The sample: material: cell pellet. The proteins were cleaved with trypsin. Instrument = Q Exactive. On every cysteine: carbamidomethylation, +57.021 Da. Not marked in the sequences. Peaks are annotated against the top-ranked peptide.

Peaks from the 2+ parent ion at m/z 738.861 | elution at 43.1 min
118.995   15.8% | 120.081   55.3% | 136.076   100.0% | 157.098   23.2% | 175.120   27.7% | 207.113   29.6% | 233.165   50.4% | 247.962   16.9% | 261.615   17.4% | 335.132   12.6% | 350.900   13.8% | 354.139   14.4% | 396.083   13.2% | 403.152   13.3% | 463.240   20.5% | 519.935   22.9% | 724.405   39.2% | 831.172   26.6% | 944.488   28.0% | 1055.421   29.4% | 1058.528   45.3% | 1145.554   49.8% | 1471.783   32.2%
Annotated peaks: 175.120: y1 +R, 724.405: y6, 944.488: y8 +GY, 1058.528: y9 +N, 1145.554: y10 +S, 207.113: a2, 136.076: imm Y
Shortlist:
1) AYPSNGYATYTIR	high
Explained intensity: 46% | Bond coverage: 5 of 12 | From protein: Methyl-accepting transducer domain-containing protein (HMPREF9195_01856, A0AA87NRM8) | Position in protein: 123-135